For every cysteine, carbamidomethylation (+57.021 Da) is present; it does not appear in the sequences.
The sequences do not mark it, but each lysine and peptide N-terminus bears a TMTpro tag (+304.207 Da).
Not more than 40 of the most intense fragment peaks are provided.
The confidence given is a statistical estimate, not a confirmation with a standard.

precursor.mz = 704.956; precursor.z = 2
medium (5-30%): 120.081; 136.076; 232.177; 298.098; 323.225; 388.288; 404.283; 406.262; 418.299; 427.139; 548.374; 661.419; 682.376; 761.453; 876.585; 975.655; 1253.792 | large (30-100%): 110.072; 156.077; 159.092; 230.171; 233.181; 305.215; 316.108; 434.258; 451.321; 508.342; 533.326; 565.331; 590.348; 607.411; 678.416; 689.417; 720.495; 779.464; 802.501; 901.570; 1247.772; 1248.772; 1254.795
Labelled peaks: y1+ +K = 451.321, y2+ +G = 508.342, y3+ +V = 607.411, y4+ +L = 720.495, y6+ +GV = 876.585, y7+ +V = 975.655, b1+ +E = 434.258, b2+ +V = 533.326, b3+ +G = 590.348, b4+ +V = 689.417, b5+ +L = 802.501, b6+ +V = 901.570, a1+ = 406.262, a4+ = 661.419, whole tag = 305.215
Peptide call: EVGVLVGK
Est. probability: 99%
Other contenders: none
Molecular formula: C52[13C]14H115N11[15N]4O17
Share of listed intensity explained: 45%
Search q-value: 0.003
Protein: Profilin-1 (PFN1, P07737)
Species: Homo sapiens
Measured neutral mass: 1407.897 Da
Specificity: one end was not made by the enzyme
Order taken from the database: none

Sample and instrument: The sample originates from Homo sapiens. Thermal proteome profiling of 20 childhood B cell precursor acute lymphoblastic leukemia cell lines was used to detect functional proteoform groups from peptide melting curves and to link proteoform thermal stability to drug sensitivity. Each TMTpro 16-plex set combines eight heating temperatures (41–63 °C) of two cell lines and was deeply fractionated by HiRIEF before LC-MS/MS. Conditions of this sample: material: cells; health: childhood B cell precursor acute lymphoblastic leukemia; extract: soluble protein after heat treatment; fraction: 55. Digestion: trypsin. Precursors were fragmented using HCD; instrument: Q Exactive HF.